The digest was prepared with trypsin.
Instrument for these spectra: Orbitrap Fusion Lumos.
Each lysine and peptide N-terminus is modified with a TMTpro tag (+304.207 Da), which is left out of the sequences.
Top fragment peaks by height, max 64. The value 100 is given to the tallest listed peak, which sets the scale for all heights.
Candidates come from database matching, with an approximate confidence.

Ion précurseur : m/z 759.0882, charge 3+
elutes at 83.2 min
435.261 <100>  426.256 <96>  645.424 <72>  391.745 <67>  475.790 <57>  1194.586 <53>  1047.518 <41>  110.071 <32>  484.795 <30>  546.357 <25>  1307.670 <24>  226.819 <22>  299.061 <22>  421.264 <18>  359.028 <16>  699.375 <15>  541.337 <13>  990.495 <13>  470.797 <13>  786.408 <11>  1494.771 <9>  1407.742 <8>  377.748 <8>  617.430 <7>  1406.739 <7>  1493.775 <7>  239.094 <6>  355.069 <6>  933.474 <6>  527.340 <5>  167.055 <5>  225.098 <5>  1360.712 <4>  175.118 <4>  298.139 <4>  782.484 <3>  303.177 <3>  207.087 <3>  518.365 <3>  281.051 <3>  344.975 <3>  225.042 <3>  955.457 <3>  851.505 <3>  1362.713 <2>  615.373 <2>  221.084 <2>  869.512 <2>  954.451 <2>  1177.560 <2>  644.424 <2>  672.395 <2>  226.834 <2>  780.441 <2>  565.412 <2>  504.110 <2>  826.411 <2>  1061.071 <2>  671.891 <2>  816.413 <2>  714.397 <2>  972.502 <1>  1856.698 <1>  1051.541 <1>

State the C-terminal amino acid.
R (arginine).

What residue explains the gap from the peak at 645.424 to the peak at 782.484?
The match is histidine (H): gap 137.060, residue mass 137.059.

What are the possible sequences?
IGAVHSVIFGGFSPEAVAGR [confident]

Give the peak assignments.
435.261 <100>[b(6)++]  426.256 <96>[b(6)-H2O++]  645.424 <72>[b(4)+]  391.745 <67>[b(5)++]  475.790 <57>[b(7)-H2O++]  1194.586 <53>[y(12)+]  1047.518 <41>[y(11)+]  110.071 <32>[Imm-H]  484.795 <30>[b(7)++]  546.357 <25>[b(3)+]  1307.670 <24>[y(13)+]  226.819 <22>[?]  299.061 <22>[?]  421.264 <18>[?]  359.028 <16>[?]  699.375 <15>[y(7)+]  541.337 <13>[b(8)++]  990.495 <13>[y(10)+]  470.797 <13>[?]  786.408 <11>[y(8)+]  1494.771 <9>[y(15)+ 13C]  1407.742 <8>[y(14)+ 13C]  377.748 <8>[?]  617.430 <7>[a(4)+]  1406.739 <7>[y(14)+]  1493.775 <7>[y(15)+]  239.094 <6>[?]  355.069 <6>[?]  933.474 <6>[y(9)+]  527.340 <5>[?]  167.055 <5>[?]  225.098 <5>[int(HS)]  1360.712 <4>[?]  175.118 <4>[y(1)+]  298.139 <4>[int(PEA)]  782.484 <3>[b(5)+]  303.177 <3>[y(3)+]  207.087 <3>[int(HS-H2O)]  518.365 <3>[a(3)+]  281.051 <3>[?]  344.975 <3>[?]  225.042 <3>[?]  955.457 <3>[?]  851.505 <3>[b(6)-H2O+]  1362.713 <2>[?]  615.373 <2>[?]  221.084 <2>[?]  869.512 <2>[b(6)+]  954.451 <2>[?]  1177.560 <2>[y(12)-NH3+]  644.424 <2>[?]  672.395 <2>[b(11)++ 13C]  226.834 <2>[?]  780.441 <2>[?]  565.412 <2>[?]  504.110 <2>[?]  826.411 <2>[?]  1061.071 <2>[?]  671.891 <2>[b(11)++]  816.413 <2>[?]  714.397 <2>[?]  972.502 <1>[?]  1856.698 <1>[?]  1051.541 <1>[?]